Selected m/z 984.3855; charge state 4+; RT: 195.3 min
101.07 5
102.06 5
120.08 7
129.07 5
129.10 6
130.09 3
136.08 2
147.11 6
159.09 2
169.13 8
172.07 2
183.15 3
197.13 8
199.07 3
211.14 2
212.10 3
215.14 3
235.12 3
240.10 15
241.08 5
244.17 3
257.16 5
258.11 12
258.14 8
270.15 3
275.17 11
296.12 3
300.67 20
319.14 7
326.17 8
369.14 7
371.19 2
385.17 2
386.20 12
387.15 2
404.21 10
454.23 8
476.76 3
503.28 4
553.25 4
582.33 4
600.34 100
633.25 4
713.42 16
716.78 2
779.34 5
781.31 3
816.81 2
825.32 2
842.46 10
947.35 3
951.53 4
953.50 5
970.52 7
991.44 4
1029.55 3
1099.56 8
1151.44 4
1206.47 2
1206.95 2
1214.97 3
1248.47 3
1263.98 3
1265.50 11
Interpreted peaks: immonium Q 101.07, immonium E 102.06, immonium F 120.08, y1-H2O+ 129.10, y1-NH3+ 130.09, y1+ 147.11, int(PV-CO) 169.13, b2+ 172.07, int(IP-CO) 183.15, int(PV) 197.13, int(IP) 211.14, int(NP) 212.10, int(PH) 235.12, int(EQ-H2O) 240.10, y2-H2O+ 257.16, int(EQ) 258.11, y2-NH3+ 258.14, y2+ 275.17, y5++ 300.67, b3+ 319.14, int(PVE) 326.17, int(EQE-H2O) 369.14, int(IEQ) 371.19, int(PSEA) 385.17, y3-H2O+ 386.20, int(EQE) 387.15, y3+ 404.21, int(PVEQ) 454.23, y8-H2O++ 476.76, y4+ 503.28, b5+ 553.25, y5-H2O+ 582.33, y5+ 600.34, b11++ 633.25, y6+ 713.42, b13-NH3++ 716.78, b7+ 779.34, b14-NH3++ 781.31, y7+ 842.46, y8-NH3+ 953.50, y8+ 970.52, y9+ 1099.56, b11-NH3+ 1248.47, b11+ 1265.50
Leading candidate: NGFPHPEPDC(+57.02)NPSEAAS(+79.97)EES(+79.97)NS(+79.97)EIEQEIPVEQK, probability 0.30 / NGFPHPEPDC(+57.02)NPS(+79.97)EAAS(+79.97)EESNS(+79.97)EIEQEIPVEQK, probability 0.20 / NGFPHPEPDC(+57.02)NPS(+79.97)EAASEES(+79.97)NS(+79.97)EIEQEIPVEQK, probability 0.20 / NGFPHPEPDC(+57.02)NPS(+79.97)EAAS(+79.97)EES(+79.97)NSEIEQEIPVEQK, probability 0.20
Protein's organism: Homo sapiens

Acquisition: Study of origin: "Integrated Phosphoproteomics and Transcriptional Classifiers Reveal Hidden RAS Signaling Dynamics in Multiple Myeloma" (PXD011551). The biological material was derived from Homo sapiens. Experimental condition: health: multiple myeloma; strain: AMO-1; extract: phosphopeptide enrichment (Fe3+-IMAC). Enzyme used for proteolysis: trypsin. The instrument was Q Exactive Plus, and the fragmentation method was HCD.